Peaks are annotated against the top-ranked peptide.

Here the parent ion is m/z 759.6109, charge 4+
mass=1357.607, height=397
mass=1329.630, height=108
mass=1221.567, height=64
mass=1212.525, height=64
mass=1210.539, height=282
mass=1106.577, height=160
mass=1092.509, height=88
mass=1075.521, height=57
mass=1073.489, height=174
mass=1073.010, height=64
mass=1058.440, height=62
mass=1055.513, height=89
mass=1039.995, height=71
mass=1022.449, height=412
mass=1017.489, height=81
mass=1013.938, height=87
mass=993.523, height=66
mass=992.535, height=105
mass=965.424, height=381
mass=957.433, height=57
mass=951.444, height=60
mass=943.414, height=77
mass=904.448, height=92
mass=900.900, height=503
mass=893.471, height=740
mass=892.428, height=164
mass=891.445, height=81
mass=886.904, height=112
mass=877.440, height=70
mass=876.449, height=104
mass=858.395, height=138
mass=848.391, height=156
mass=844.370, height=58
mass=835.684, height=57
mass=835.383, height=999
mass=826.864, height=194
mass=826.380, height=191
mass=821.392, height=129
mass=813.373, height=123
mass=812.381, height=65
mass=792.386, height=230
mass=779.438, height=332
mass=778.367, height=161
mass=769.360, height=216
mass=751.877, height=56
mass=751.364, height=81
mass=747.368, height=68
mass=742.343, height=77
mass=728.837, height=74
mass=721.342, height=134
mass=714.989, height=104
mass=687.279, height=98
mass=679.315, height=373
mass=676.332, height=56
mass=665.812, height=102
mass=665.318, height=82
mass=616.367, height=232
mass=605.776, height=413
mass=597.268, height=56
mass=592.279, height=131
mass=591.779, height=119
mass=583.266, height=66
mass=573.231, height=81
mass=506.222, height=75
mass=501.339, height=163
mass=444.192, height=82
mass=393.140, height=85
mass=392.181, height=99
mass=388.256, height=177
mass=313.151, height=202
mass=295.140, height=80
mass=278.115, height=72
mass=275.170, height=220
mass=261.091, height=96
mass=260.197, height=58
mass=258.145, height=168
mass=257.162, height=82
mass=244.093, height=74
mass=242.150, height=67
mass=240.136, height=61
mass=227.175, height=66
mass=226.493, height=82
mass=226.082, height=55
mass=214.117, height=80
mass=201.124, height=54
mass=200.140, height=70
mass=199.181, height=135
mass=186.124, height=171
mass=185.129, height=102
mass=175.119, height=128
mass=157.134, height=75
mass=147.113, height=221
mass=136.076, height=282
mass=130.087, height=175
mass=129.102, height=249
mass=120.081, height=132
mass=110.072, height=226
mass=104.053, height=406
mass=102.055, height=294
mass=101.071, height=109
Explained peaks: y1 = 147.113, y2 = 275.170, y3 = 388.256, y4 = 501.339, y5 = 616.367, y6 = 779.438, y7 = 893.471, y8 = 992.535, y9 = 1106.577, b3^2 = 186.124, b7 = 858.395, b9 = 1073.489, b10 = 1210.539, b10^2 = 605.776, b11 = 1357.607, b11^2 = 679.315, b13^2 = 778.367, b14^2 = 835.383, b15^2 = 900.900, b16^2 = 965.424, b17^2 = 1022.449, b18^3 = 714.989, y1-H2O = 129.102, y1-NH3 = 130.087, y2-H2O = 257.162, y2-NH3 = 258.145, y7-NH3 = 876.449, y15-H2O^2 = 904.448, b10-NH3^2 = 597.268, b13-H2O^2 = 769.360, b14-H2O^2 = 826.380, b14-NH3^2 = 826.864, b17-NH3^2 = 1013.938, internal LL-CO = 199.181, internal NV = 214.117, internal EN-H2O = 226.082, internal LL = 227.175, internal LQ = 242.150, internal EN = 244.093, internal ME = 261.091, internal NY = 278.115, internal PTN-H2O = 295.140, internal PTN = 313.151, internal YDL = 392.181, internal NYD = 393.140, internal PTNM = 444.192, internal NYDL = 506.222, internal PTNME = 573.231, internal PTNMEN = 687.279, Q immonium = 101.071, E immonium = 102.055, M immonium = 104.053, H immonium = 110.072, F immonium = 120.081, Y immonium = 136.076
Sequence: ITREENDNTHFPTNMENVNYDLLQK [very high]
Mods: none
Elemental formula: C129H199N37O46S
Cleavages seen: 17 of 24
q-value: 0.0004
Species: Saccharomyces cerevisiae
Precursor neutral mass: 3034.414 Da

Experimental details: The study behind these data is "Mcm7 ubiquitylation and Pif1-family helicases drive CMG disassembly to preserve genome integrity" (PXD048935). The sample was obtained from Saccharomyces cerevisiae. Enzyme: trypsin. The data come from Orbitrap Exploris 480.